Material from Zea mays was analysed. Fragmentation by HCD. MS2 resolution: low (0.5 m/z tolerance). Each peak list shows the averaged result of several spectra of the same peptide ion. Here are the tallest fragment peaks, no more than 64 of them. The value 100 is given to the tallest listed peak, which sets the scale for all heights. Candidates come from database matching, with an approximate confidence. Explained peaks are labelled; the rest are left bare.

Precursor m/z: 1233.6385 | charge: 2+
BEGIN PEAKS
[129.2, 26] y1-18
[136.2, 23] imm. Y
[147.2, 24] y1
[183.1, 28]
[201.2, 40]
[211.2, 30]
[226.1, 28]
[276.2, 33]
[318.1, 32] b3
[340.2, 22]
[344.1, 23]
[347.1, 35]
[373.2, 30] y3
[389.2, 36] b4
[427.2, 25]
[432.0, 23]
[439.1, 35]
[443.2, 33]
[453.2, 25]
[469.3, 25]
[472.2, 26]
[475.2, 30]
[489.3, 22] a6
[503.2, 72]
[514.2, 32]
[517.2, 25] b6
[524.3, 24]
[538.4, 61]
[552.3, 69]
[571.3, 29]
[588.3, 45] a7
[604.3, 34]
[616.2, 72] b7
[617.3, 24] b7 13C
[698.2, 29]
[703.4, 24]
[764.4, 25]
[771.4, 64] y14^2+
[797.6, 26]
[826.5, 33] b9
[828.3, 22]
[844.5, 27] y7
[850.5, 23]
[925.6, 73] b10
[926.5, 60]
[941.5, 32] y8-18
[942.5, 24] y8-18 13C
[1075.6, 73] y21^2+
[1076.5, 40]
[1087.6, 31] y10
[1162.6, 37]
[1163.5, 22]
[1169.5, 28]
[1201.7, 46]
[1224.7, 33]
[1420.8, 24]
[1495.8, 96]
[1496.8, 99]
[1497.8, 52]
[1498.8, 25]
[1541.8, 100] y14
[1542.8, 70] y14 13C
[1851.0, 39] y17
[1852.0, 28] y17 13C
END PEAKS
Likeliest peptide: IM[+15.9949]GAAGVPLVPGYHGADQDVELLK
Match probability: 0.90
Molecular formula: C110H176N28O34S
Calculated mass: 2465.2624 Da
Share of listed intensity explained: 39%
Cleavages seen: 10 of 23
Order not shown by the fragments: I1-G3, A5-G6, P8-L9, P11-H14, G15-D17, Q18-E21